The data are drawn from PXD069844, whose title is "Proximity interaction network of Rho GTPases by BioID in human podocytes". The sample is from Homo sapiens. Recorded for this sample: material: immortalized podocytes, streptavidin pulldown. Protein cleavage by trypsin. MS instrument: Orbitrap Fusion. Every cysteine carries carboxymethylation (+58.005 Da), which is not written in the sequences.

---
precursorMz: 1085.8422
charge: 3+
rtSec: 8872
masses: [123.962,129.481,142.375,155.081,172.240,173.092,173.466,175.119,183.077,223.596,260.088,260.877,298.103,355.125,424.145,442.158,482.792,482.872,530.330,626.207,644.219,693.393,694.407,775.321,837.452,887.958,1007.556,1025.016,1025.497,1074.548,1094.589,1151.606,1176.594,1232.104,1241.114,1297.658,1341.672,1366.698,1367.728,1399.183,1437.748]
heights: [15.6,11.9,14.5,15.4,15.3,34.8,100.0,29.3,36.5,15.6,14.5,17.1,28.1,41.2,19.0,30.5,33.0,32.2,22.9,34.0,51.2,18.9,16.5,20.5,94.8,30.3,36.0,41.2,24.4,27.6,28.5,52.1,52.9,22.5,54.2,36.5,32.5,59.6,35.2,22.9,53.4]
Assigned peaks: {"173.09": "a2", "175.12": "y1", "183.08": "b2-18", "260.09": "internal-DGS", "298.10": "b3-18", "355.13": "b4-18", "442.16": "b5-18", "530.33": "y4", "644.22": "b7-18", "693.39": "y5", "775.32": "b8", "837.45": "y7", "887.96": "y18^2", "1007.56": "y9", "1025.02": "y20^2", "1074.55": "y21^2", "1094.59": "y10", "1151.61": "y11", "1176.59": "y23^2", "1232.10": "y24-18^2", "1241.11": "y24^2", "1297.66": "y25^2", "1366.70": "y14", "1437.75": "y15"}
Plausible peptides:
1) EADGSDSLEGFVLCHSIAGGTGSGLGSYLLER, 0.90
Calculated mass: 3254.5038 Da
Precursor mass error: +0.3 ppm
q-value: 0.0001
Observed mass: 3254.505 Da
Order taken from the database: E1-S7, G10-F11, L13-C14, H15-I17, G19-T21, G24-L25, G26-S27, L29-E31